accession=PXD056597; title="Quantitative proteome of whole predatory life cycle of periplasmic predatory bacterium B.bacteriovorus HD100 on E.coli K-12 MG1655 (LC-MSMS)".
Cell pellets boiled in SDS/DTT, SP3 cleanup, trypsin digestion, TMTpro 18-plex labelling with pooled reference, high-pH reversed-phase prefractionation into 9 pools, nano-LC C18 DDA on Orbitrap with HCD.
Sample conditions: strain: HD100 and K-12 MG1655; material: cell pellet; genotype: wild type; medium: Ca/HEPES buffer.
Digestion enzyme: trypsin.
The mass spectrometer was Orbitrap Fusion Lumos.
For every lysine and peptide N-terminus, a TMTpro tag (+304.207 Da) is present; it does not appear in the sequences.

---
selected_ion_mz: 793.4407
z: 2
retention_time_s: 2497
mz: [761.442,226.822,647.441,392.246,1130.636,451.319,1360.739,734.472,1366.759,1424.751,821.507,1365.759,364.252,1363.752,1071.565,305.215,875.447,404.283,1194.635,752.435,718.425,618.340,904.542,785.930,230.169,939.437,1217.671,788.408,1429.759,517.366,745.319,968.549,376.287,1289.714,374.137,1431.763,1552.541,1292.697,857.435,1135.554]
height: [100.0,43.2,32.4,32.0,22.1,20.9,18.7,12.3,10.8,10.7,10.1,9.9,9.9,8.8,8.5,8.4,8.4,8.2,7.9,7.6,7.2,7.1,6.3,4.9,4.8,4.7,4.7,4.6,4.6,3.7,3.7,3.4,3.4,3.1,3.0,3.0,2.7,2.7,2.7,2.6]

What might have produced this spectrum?
- SPEM(ox)SSPVK 0.99

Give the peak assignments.
ion	m/z
intact tag	305.215
a1	364.252
int(PEM(ox))	374.137
b1	392.246
y1	451.319
b3	618.340
y3	647.441
y4	734.472
p-CH4SO²⁺	761.442
b5-CH4SO	788.408
y5	821.507
b6-CH4SO	875.447
y6-CH4SO	904.542
b6	939.437
y6	968.549
b8-CH4SO	1071.565
y8-CH4SO	1130.636
b8	1135.554
y8	1194.635

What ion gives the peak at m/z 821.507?
The m/z 821.507 peak is y5, meaning the last 5 residues (SSPVK), charge 1+.

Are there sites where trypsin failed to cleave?
No missed sites.

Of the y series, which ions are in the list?
y1, y3, y4, y5, y6 and y8.

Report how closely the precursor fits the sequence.
The computed m/z is 793.4412; the error is therefore -0.6 ppm.